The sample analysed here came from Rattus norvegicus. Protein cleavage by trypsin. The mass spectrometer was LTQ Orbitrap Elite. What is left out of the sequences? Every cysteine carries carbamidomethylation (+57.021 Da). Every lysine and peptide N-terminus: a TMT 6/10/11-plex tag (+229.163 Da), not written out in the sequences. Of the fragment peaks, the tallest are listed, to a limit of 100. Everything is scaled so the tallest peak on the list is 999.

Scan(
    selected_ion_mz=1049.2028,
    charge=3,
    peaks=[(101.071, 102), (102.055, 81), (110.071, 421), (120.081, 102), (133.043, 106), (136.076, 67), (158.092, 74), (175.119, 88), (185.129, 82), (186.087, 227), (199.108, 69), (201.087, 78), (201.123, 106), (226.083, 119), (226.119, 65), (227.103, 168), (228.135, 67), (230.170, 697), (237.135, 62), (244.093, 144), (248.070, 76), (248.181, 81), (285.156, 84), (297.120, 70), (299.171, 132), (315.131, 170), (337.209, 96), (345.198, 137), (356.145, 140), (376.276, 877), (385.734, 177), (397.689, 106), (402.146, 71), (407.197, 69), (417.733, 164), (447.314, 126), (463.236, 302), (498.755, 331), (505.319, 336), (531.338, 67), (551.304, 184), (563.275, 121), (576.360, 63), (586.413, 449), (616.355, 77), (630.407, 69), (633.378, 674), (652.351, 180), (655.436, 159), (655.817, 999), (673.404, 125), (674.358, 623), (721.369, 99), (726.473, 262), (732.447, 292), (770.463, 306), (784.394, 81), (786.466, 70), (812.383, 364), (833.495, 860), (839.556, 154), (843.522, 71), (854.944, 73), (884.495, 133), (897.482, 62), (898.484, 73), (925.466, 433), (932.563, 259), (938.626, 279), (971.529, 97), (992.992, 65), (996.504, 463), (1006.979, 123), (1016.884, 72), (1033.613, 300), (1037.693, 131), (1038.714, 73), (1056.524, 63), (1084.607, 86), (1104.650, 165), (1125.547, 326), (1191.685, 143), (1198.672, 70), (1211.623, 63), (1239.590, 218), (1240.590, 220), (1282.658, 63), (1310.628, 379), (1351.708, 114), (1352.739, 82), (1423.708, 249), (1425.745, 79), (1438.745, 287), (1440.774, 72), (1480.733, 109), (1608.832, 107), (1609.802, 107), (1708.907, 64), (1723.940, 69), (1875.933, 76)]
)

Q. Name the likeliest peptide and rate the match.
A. GTYTCLAENALGQVSCSATVTVQEK (high)

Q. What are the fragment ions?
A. 101.071: immonium Q | 102.055: immonium E | 133.043: immonium C(cam) | 136.076: immonium Y | 230.170: intact tag | 285.156: int. GQV | 297.120: int. AEN-H2O | 299.171: int. NAL | 315.131: int. AEN | 376.276: y1 | 505.319: y2 | 551.304: b3 | 616.355: y3-NH3 | 633.378: y3 | 652.351: b4 | 732.447: y4 | 812.383: b5 | 833.495: y5 | 925.466: b6 | 932.563: y6 | 996.504: b7 | 1033.613: y7 | 1104.650: y8 | 1125.547: b8 | 1191.685: y9 | 1239.590: b9 | 1240.590: b9 isotope | 1310.628: b10 | 1351.708: y10 | 1423.708: b11 | 1438.745: y11 | 1480.733: b12

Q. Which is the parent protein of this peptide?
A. Myosin light chain kinase, smooth muscle (Mylk, D3ZFU9), residues 575 to 599.

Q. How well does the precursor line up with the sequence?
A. The computed m/z is 1049.2018; the error is therefore +0.9 ppm.

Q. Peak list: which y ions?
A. y1, y2, y3, y4, y5, y6, y7, y8, y9, y10 and y11.

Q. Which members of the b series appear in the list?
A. b3, b4, b5, b6, b7, b8, b9, b10, b11 and b12.